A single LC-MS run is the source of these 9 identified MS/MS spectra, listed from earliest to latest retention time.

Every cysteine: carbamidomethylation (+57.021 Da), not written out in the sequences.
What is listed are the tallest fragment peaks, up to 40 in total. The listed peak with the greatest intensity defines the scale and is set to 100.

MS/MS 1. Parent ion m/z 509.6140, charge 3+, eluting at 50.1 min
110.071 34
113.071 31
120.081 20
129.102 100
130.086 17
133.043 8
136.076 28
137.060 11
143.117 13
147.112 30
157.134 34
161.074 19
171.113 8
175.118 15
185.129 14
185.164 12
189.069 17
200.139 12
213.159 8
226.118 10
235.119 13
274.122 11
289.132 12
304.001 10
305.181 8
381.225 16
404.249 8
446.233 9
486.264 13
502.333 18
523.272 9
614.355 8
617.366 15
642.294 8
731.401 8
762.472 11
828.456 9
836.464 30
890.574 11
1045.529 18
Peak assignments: y1 (175.118), b5 (486.264), y4 (502.333), y5 (617.366), y6 (731.401), y7 (828.456)
Rank 1: SKGNVVNPNDIITR
Chance of being right: 90%
Other candidates: n/a
Mods: none | Monoisotopic mass: 1525.8213 Da | Backbone bonds with an ion: 6 of 13 | Organism: Helicobacter cinaedi

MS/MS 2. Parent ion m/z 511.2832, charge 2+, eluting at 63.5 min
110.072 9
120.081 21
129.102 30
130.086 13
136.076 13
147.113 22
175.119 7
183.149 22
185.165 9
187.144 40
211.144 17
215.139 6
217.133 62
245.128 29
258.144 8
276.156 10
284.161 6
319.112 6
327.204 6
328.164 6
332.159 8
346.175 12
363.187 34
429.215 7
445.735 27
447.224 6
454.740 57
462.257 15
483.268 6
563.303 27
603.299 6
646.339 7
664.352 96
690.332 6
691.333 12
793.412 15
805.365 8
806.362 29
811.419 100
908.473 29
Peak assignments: immonium F (120.081), y1-H2O (129.102), y1-NH3 (130.086), y1 (147.113), a2 (183.149), b2 (211.144), internal-PF-CO (217.133), internal-PF (245.128), y2-H2O (258.144), y2 (276.156), internal-PFT-H2O (328.164), internal-PFT (346.175), y3 (363.187), y8-H2O^2 (445.735), internal-PFTT (447.224), y8^2 (454.740), y4 (462.257), y5 (563.303), y6-H2O (646.339), y6 (664.352), y7-H2O (793.412), y7 (811.419), y8 (908.473)
Rank 1: LPFTTVSEK
Chance of being right: 99%
Other candidates: n/a
Mods: none | Monoisotopic mass: 1020.5492 Da | Backbone bonds with an ion: 8 of 8 | Organism: Helicobacter cinaedi

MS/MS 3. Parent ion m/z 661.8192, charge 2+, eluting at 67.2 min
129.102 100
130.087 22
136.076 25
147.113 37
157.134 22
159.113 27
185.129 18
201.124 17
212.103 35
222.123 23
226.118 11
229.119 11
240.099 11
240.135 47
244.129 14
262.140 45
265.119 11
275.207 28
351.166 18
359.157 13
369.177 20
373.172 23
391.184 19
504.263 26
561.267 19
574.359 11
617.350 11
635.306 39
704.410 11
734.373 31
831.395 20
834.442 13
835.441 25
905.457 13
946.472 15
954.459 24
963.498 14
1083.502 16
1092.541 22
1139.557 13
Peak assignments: y1-H2O (129.102), y1-NH3 (130.087), immonium Y (136.076), y1 (147.113), b2-H2O (222.123), b2 (240.135), y2-H2O (244.129), y2 (262.140), b3-H2O (351.166), b3 (369.177), y3-H2O (373.172), y3 (391.184), y4 (504.263), y5 (635.306), y6 (734.373), y8 (954.459), y9 (1083.502)
Rank 1: (-17.03)-QKEGYVMLEDK
Chance of being right: 99%
Other candidates: n/a
Mods: cyclisation to pyroglutamate on the N-terminus | Monoisotopic mass: 1321.6224 Da | Backbone bonds with an ion: 8 of 10

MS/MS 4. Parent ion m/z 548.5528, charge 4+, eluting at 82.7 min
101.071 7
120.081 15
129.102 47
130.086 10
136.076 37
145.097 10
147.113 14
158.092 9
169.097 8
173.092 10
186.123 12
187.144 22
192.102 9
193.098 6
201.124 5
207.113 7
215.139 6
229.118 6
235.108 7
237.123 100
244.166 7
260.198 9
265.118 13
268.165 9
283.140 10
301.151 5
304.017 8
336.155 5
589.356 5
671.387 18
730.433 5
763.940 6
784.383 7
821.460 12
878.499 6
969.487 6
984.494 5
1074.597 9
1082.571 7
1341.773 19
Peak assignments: y1-H2O (129.102), y1-NH3 (130.086), immonium Y (136.076), internal-AT-CO (145.097), y1 (147.113), internal-PA (169.097), internal-AT (173.092), internal-GK (186.123), y3^2 (187.144), internal-VT (201.124), internal-YA-CO (207.113), internal-TI (215.139), internal-ID (229.118), internal-YA (235.108), a2 (237.123), y2 (260.198), b2 (265.118), internal-PAV (268.165), internal-DGK (301.151), b3 (336.155), y12^2 (671.387), y6 (730.433), y14^2 (763.940), y15^2 (821.460), y9 (1074.597), y12 (1341.773)
Rank 1: TYATIDGKPAVTDKDLEILK
Chance of being right: 99%
Other candidates: n/a
Mods: none | Monoisotopic mass: 2190.1784 Da | Backbone bonds with an ion: 10 of 19

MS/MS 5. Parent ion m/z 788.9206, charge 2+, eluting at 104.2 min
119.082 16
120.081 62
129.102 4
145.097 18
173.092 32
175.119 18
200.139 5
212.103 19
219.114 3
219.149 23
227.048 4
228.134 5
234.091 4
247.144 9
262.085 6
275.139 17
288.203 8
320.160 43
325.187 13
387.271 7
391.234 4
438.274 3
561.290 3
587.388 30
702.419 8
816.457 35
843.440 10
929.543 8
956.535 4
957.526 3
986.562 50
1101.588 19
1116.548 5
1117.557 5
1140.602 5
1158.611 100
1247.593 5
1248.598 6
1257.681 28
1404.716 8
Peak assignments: immonium F (120.081), a2 (145.097), b2 (173.092), y1 (175.119), internal-IN-CO (200.139), internal-AF (219.114), internal-FV-CO (219.149), internal-IN (228.134), internal-FV (247.144), y2 (288.203), b3 (320.160), y3 (387.271), y5 (587.388), y6 (702.419), y7 (816.457), y8 (929.543), y9 (986.562), y10 (1101.588), y11-H2O (1140.602), y11 (1158.611), y12 (1257.681)
Rank 1: TAFVGDGINDSIVLR
Chance of being right: 99%
Other candidates: n/a
Mods: none | Monoisotopic mass: 1575.8257 Da | Backbone bonds with an ion: 12 of 14

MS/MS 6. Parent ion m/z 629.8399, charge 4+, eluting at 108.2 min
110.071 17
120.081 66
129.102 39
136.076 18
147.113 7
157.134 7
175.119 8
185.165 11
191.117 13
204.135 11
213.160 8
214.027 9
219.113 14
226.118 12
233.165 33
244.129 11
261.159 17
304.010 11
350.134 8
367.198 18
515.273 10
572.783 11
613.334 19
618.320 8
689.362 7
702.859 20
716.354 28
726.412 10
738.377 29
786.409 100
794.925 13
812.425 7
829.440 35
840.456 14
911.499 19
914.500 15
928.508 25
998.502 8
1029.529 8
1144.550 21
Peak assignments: immonium F (120.081), y1 (175.119), internal-LV-CO (185.165), internal-AF-CO (191.117), internal-LV (213.160), internal-AF (219.113), b2-NH3 (226.118), internal-FI-CO (233.165), internal-DK (244.129), internal-FI (261.159), y10^2 (515.273), y11^2 (572.783), y6 (618.320), y7 (689.362), y13^2 (702.859), b7 (716.354), y14^2 (738.377), y8 (786.409), y15^2 (794.925), b8-NH3 (812.425), b8 (829.440), y9 (914.500), b9 (928.508), y10 (1029.529), y11 (1144.550)
Rank 1: NKISSGELVLAFIDDKPAESGGIR
Chance of being right: 99%
Other candidates: n/a
Mods: none | Monoisotopic mass: 2515.3282 Da | Backbone bonds with an ion: 12 of 23
Looks chimeric with: SDFANIFVYGK (2+), giving y1 (147.113), y2 (204.135), b3 (350.134), y3 (367.198), y5 (613.334), y7 (840.456), y8 (911.499)

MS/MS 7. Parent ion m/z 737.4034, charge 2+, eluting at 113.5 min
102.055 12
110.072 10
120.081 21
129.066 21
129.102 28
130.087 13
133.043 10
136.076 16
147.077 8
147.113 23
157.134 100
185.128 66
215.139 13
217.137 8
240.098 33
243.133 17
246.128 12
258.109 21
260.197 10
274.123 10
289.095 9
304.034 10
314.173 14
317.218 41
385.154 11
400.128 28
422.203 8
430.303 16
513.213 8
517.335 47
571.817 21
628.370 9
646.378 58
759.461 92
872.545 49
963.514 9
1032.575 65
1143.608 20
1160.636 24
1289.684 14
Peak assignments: immonium E (102.055), y1-H2O (129.102), y1-NH3 (130.087), immonium C(cam) (133.043), y1 (147.113), a2 (157.134), b2 (185.128), internal-LE-CO (215.139), internal-EQ-H2O (240.098), internal-LE (243.133), internal-CI-CO (246.128), internal-EQ (258.109), y2 (260.197), internal-CI (274.123), internal-QC (289.095), b3 (314.173), y3 (317.218), y4 (430.303), y5 (517.335), y10-H2O^2 (571.817), y6-H2O (628.370), y6 (646.378), y7 (759.461), y8 (872.545), y9 (1032.575), y10-NH3 (1143.608), y10 (1160.636), y11 (1289.684)
Rank 1: ALEQCIIESIGLK
Chance of being right: 99%
Other candidates: n/a
Mods: only the fixed ones | Monoisotopic mass: 1472.7909 Da | Backbone bonds with an ion: 11 of 12 | Organism: Helicobacter cinaedi

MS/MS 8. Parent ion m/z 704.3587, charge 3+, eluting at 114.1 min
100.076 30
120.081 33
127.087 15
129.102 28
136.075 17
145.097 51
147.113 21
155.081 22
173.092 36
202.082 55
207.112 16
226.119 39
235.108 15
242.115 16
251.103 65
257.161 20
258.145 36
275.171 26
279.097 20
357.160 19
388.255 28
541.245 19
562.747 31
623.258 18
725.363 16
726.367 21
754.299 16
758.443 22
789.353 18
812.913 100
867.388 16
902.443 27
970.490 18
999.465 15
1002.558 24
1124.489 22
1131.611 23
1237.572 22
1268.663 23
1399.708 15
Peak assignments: y1-H2O (129.102), a2 (145.097), y1 (147.113), b2-H2O (155.081), b2 (173.092), internal-SN (202.082), internal-PQ (226.119), b3-H2O (242.115), y2-H2O (257.161), y2-NH3 (258.145), y2 (275.171), internal-PQM (357.160), y3 (388.255), internal-PQMHE (623.258), internal-PQMHEM (754.299), y6 (758.443), y13^2 (812.913), y8 (1002.558), y9 (1131.611), y10 (1268.663), y11 (1399.708)
Rank 1: ATSNLPQMHEMIEQLLQK
Chance of being right: 99%
Other candidates: n/a
Mods: none | Monoisotopic mass: 2110.0551 Da | Backbone bonds with an ion: 10 of 17 | Organism: Helicobacter cinaedi

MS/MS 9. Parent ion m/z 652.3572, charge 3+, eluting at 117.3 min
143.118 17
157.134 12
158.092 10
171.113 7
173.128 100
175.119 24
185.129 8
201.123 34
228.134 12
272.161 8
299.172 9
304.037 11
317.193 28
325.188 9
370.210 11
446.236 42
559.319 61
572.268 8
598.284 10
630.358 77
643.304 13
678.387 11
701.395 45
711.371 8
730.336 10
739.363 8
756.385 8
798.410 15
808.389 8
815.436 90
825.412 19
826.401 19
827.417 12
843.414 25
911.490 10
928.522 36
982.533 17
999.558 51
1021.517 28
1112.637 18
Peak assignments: internal-IA-CO (157.134), y1-NH3 (158.092), a2 (173.128), y1 (175.119), internal-IA (185.129), b2 (201.123), internal-NL (228.134), b3 (272.161), internal-ALN (299.172), y3 (317.193), internal-ALNA (370.210), y4 (446.236), y5 (559.319), b6-H2O (598.284), y6 (630.358), y7 (701.395), b7 (730.336), y8-NH3 (798.410), y8 (815.436), b8-H2O (825.412), b8-NH3 (826.401), b8 (843.414), y9-NH3 (911.490), y9 (928.522), y10-NH3 (982.533), y10 (999.558), y11 (1112.637)
Rank 1: SIADQTNLLALNAAIEAAR
Chance of being right: 99%
Other candidates: n/a
Mods: none | Monoisotopic mass: 1954.0484 Da | Backbone bonds with an ion: 13 of 18 | Organism: Helicobacter cinaedi

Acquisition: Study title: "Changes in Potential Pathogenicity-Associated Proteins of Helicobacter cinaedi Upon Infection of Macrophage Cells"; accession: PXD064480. The sample was obtained from Helicobacter cinaedi CCUG 18818 = ATCC BAA-847. Digested with trypsin. Run on Q Exactive HF.